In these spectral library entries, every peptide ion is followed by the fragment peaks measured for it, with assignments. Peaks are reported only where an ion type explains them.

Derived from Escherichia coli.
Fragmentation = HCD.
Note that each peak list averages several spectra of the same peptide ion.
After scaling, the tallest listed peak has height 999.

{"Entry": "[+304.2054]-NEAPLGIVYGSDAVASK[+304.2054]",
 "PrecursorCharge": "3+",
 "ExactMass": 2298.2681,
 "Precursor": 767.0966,
 "mz": [136.076, 141.103, 169.097, 221.093, 235.145, 263.140, 268.166, 305.210, 320.163, 331.125, 419.254, 423.152, 451.316, 538.349, 548.297, 609.386, 619.334, 708.454, 779.496, 829.475, 886.494, 971.585, 981.555, 999.577, 1038.575, 1098.647, 1201.640],
 "intensity": [829, 139, 112, 144, 137, 108, 186, 238, 105, 105, 143, 166, 731, 499, 251, 759, 845, 297, 140, 161, 999, 112, 100, 825, 139, 472, 93],
 "label": ["Y immonium", "internal AP-CO", "internal AP", "internal YG", "internal VY-CO", "internal VY", "internal PLG", "tag ion", "internal VYG", "internal GSDA", "b1", "internal YGSD", "y1", "y2", "b2", "y3", "b3", "y4", "y5", "b5", "b6", "a7", "y7", "b7", "y8", "b8", "y9"]}
Est. probability: 99%

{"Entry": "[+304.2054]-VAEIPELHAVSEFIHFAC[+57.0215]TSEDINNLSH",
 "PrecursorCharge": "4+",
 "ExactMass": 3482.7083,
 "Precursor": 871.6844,
 "mz": [102.056, 110.073, 156.078, 201.088, 225.100, 227.104, 243.111, 251.152, 305.212, 404.281, 475.319, 584.283, 597.352, 604.364, 632.867, 682.403, 682.908, 717.448, 790.445, 863.971, 920.515, 929.790, 943.546, 944.538, 1056.634, 1360.572],
 "intensity": [62, 999, 319, 32, 65, 73, 157, 34, 95, 117, 63, 35, 112, 184, 127, 38, 44, 214, 52, 93, 46, 37, 98, 34, 79, 42],
 "label": ["E immonium", "H immonium", "y1", "internal AE", "y2-H2O", "y4-NH3++", "y2", "internal LH", "tag ion", "b1", "b2", "y5", "b8++", "b3", "b9++", "b10++", "b10++ iso1", "b4", "b12++", "b13++", "b14++", "b22+++", "b6", "b6 iso1", "b7", "y12"]}
Est. probability: 99%

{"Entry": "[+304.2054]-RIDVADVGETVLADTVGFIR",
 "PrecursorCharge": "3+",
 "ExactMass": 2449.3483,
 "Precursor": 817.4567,
 "mz": [102.056, 173.130, 175.120, 187.073, 201.125, 270.110, 271.178, 286.142, 288.121, 305.211, 345.217, 394.752, 430.271, 487.284, 487.785, 492.297, 537.320, 565.830, 591.364, 630.353, 671.872, 680.877, 692.415, 721.409, 721.910, 730.414, 788.498, 807.443, 859.536, 878.480, 973.556, 991.566, 1073.628, 1090.637, 1130.653, 1191.682, 1231.702, 1259.698, 1342.737, 1360.749, 1377.749],
 "intensity": [150, 152, 220, 128, 125, 83, 58, 47, 87, 44, 274, 46, 79, 57, 999, 116, 191, 300, 69, 392, 503, 277, 343, 44, 53, 44, 40, 231, 49, 496, 41, 498, 83, 141, 74, 122, 41, 104, 74, 46, 84],
 "label": ["E immonium", "internal TV-CO", "y1", "internal AD", "internal TV", "internal GET-H2O", "y2-NH3", "internal DVA", "internal GET", "tag ion", "b3++", "b4++", "b5++", "y9-H2O++", "b6++", "y4", "b7++", "b8++", "y5", "b9++", "b10-H2O++", "b10++", "y6", "b11-H2O++", "b11-H2O++ iso1", "b11++", "b4", "y7", "b5", "y8", "y9-H2O", "y9", "b7", "y10", "b8", "y11", "a9", "b9", "b10-H2O", "b10", "y13"]}
Est. probability: 99%

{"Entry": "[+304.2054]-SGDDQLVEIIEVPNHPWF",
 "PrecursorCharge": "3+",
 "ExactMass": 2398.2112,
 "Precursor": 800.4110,
 "mz": [101.072, 102.056, 110.072, 159.092, 166.087, 305.210, 342.204, 349.164, 392.242, 448.233, 449.219, 564.291, 568.264, 679.323, 797.378, 807.379, 892.463, 896.442, 920.464, 1019.533, 1148.577],
 "intensity": [207, 205, 809, 777, 94, 149, 92, 481, 111, 96, 224, 225, 132, 248, 334, 999, 91, 116, 704, 202, 542],
 "label": ["Q immonium", "E immonium", "H immonium", "W immonium", "y1", "tag ion", "internal LVE", "internal PNH", "b1", "internal VPNH", "y3", "b3", "y4-H2O", "b4", "y6", "b5", "a6", "y7", "b6", "b7", "b8"]}
Est. probability: 99%

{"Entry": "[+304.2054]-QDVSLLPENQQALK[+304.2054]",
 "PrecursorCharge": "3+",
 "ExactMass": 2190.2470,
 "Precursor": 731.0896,
 "mz": [101.071, 305.210, 341.146, 433.270, 451.316, 469.207, 548.297, 549.309, 564.403, 635.440, 647.369, 716.385, 734.395, 829.468, 847.481, 960.567],
 "intensity": [245, 427, 216, 581, 999, 225, 440, 140, 387, 402, 239, 339, 330, 157, 588, 667],
 "label": ["Q immonium", "tag ion", "internal PEN", "b1", "y1", "internal PENQ", "b2", "b2 iso1", "y2", "y3", "b3", "b4-H2O", "b4", "b5-H2O", "b5", "b6"]}
Est. probability: 99%